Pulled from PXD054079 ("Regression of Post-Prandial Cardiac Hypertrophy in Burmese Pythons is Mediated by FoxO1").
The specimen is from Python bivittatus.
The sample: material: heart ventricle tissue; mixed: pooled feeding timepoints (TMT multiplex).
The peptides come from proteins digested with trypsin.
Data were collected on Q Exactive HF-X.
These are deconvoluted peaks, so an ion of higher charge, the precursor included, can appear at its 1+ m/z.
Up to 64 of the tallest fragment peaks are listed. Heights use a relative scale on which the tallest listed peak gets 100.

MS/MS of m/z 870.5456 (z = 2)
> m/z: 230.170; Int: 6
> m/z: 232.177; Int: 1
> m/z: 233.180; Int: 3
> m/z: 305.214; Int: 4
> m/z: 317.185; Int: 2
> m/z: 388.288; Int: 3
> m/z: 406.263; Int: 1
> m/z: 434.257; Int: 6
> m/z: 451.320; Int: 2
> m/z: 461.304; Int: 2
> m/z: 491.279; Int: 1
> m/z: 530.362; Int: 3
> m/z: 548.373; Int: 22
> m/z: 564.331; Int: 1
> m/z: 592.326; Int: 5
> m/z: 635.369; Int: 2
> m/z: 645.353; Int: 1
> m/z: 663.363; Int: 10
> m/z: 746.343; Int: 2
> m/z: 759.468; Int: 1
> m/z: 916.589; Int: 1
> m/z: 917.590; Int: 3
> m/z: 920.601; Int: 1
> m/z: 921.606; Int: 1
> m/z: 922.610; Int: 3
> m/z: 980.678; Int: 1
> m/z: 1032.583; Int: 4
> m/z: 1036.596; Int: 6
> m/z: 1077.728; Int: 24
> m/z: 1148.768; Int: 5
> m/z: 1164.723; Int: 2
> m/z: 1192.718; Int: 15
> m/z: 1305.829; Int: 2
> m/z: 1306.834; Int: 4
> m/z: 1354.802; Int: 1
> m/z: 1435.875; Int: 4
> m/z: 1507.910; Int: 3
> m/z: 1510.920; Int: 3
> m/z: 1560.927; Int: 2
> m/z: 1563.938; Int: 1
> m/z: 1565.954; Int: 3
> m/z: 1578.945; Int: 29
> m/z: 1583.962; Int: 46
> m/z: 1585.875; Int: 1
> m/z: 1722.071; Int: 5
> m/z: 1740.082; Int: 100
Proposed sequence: (tmtpro)-EGTAPK(tmtpro)PK(tmtpro)
P(correct): 0.99
PTMs: a TMTpro tag on the N-terminus, a TMTpro tag on K6 and a TMTpro tag on K8 | Bond coverage: 7 of 7 | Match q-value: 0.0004 | Species: Python bivittatus | Stretches of unproven order: none
Fragment matches:
- 305.214: cleaved tag
- 406.263: a1
- 434.257: b1
- 451.320: y1
- 491.279: b2
- 530.362: y2-H2O
- 548.373: y2
- 564.331: a3
- 592.326: b3
- 635.369: a4
- 645.353: b4-H2O
- 663.363: b4
- 980.678: y3
- 1077.728: y4
- 1148.768: y5
- 1164.723: a6
- 1192.718: b6
- 1306.834: y7
- 1740.082: precursor